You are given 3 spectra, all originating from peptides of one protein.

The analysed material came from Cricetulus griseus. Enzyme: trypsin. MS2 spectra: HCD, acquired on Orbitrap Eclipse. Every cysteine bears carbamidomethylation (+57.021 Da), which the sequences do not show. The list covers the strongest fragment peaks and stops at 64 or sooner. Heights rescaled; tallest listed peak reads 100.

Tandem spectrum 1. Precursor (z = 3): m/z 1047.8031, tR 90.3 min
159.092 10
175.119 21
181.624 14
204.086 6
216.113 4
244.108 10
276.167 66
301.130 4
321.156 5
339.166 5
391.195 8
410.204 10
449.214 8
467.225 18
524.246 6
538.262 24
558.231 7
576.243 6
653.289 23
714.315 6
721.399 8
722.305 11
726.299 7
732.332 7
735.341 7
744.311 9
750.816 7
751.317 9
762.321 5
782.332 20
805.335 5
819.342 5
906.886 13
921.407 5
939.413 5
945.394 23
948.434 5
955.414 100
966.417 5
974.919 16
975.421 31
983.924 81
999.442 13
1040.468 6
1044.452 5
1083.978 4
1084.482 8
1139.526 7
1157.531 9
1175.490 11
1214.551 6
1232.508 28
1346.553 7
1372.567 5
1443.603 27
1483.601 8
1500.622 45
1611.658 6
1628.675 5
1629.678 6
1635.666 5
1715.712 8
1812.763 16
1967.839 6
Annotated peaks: y1 at 175.119, y2 at 276.167, y3 at 391.195, y4 at 538.262, y5 at 653.289, y6 at 782.332, y7 at 945.394, y9 at 1175.490, y10 at 1232.508, y11 at 1346.553, y12 at 1443.603, y12 2+ at 722.305, y13 at 1500.622, y13 2+ at 750.816, y14 at 1628.675, y15 at 1715.712, y16 at 1812.763, y16 2+ at 906.886, y17 2+ at 955.414, y18 2+ at 983.924, y19 2+ at 1040.468, y20 2+ at 1083.978, b2 at 244.108, b6 at 576.243, b7 at 762.321, b8 at 819.342, y13-NH3 at 1483.601, y14-NH3 at 1611.658, y18-H2O 2+ at 974.919, b6-H2O at 558.231, b7-H2O at 744.311, b11-H2O at 1044.452, b12-H2O at 1157.531, b13-H2O at 1214.551, a2 at 216.113, int(WGG) at 301.130, int(GPPS) at 339.166, int(PPSQ) at 410.204, int(PPSQG) at 467.225, imm. W at 159.092, y13 2+ isotope at 751.317, y18-H2O 2+ isotope at 975.421, y20 2+ isotope at 1084.482, y14 isotope at 1629.678
Peptide: GWSGSTWGGVSIGPPSQGPNGETYEDFDTR
Probability: 0.99
Lower-ranked matches: none

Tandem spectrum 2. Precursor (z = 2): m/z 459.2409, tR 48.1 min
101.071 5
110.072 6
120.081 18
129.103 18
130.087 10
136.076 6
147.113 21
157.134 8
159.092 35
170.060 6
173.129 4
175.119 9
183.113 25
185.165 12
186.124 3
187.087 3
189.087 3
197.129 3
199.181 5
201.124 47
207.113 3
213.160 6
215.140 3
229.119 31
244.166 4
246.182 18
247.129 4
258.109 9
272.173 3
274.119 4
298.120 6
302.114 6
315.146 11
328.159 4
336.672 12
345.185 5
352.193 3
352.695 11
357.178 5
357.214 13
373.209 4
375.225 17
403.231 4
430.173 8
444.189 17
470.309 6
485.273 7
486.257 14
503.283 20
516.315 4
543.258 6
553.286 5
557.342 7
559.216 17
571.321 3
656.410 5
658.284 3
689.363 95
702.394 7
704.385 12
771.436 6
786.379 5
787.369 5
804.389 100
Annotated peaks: y1 at 147.113, y2 at 246.182, y3 at 375.225, y4 at 503.283, y5 at 689.363, y5 2+ at 345.185, y6 at 804.389, b2 at 229.119, b4 at 543.258, y1-H2O at 129.103, y1-NH3 at 130.087, y3-H2O at 357.214, y4-H2O at 485.273, y4-NH3 at 486.257, y5-NH3 2+ at 336.672, y6-H2O at 786.379, y6-NH3 at 787.369, a2 at 201.124, int(QE) at 258.109, int(DW-CO) at 274.119, int(DW) at 302.114, int(WQ) at 315.146, int(QEV) at 357.178, int(DWQ) at 430.173, int(WQE) at 444.189, int(DWQE) at 559.216, imm. Q at 101.071, imm. W at 159.092
Peptide: LDWQEVK
Probability: 0.99
Lower-ranked matches: none

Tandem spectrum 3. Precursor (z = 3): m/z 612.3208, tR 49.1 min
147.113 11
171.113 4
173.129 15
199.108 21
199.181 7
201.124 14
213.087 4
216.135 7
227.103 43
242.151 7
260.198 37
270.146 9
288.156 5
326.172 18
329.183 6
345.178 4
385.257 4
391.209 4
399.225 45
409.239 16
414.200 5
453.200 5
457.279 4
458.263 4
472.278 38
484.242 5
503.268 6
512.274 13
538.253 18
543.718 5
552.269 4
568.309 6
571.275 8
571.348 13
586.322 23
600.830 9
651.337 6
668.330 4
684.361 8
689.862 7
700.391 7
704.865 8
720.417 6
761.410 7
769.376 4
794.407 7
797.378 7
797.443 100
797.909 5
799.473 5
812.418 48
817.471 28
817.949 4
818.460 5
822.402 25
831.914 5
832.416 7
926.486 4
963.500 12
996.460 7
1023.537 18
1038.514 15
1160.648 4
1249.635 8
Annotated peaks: y1 at 147.113, y2 at 260.198, y4 at 472.278, y5 at 571.348, y6 at 700.391, y7 at 797.443, y7 2+ at 399.225, y8 at 926.486, y9 at 1023.537, y9 2+ at 512.274, y11 at 1249.635, b3 at 242.151, b4 at 329.183, b5 at 457.279, b6 at 586.322, b8 at 812.418, b10 at 1038.514, y9-H2O 2+ at 503.268, b6-H2O at 568.309, b8-H2O at 794.407, int(LS-CO) at 173.129, int(EP-CO) at 199.108, int(LS) at 201.124, int(PD) at 213.087, int(SK) at 216.135, int(EP) at 227.103, int(PEV) at 326.172, int(SKE) at 345.178, int(EPEP) at 453.200, int(LSKE) at 458.263, int(KEPE) at 484.242, int(PEVPD) at 538.253, int(PEPEV) at 552.269, int(PEVPDI) at 651.337
Peptide: GALSKEPEPEPEVPDIK
Probability: 0.99
Lower-ranked matches: none
Apparently also in the isolation window: AASDIAM(ox)TELPPTHPIR, charge 3, m/z 612.65; its peaks: y3 at 385.257, y6 at 720.417, y7 at 817.471, y10 at 1160.648

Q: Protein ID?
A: Small ribosomal subunit protein uS5m (Mrps5, G3H025).

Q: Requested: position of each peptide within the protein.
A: GWSGSTWGGVSIGPPSQGPNGETYEDFDTR (193-222), GALSKEPEPEPEVPDIK (390-406), LDWQEVK (407-413).

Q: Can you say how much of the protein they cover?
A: covered=54; length=431 residues; coverage=13%